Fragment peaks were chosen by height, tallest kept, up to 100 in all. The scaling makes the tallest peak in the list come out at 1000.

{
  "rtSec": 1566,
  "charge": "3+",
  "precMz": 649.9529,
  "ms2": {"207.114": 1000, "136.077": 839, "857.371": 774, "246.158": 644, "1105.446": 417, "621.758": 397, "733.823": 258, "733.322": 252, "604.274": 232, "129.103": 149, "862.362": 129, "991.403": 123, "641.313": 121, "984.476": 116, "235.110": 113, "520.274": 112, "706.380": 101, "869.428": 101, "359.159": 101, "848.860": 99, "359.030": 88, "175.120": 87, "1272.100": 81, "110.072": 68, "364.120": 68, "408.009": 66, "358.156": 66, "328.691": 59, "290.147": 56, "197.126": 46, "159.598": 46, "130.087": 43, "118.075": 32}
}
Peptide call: AYTEQLHNEEENEDAR
Posterior probability: 99%
Modified residues: none
Calculated monoisotopic mass: 1946.8242 Da
Error: +6.5 ppm
Protein: Proton-transporting V-type ATPase complex assembly regulator TMEM9 (TMEM9, Q9P0T7)
Location: 121-136
Organism: Homo sapiens
Observed mass: 1946.837 Da
Residues whose order the peaks leave open: A1-Y2, T3-L6, N12-D14
Fragment annotation: immonium H at 110.072, immonium Y at 136.077, y1 at 175.120, a2 at 207.114, b2 at 235.110, y2 at 246.158, y6-18^2 at 358.156, internal-TEQ at 359.159, y5 at 604.274, y10^2 at 621.758, y6 at 733.322, y12-17^2 at 733.823, y14-17^2 at 848.860, y14^2 at 857.371, y7 at 862.362, y8 at 991.403, y9 at 1105.446

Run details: In terms of species, the sample is from Homo sapiens. Dissociation method: HCD.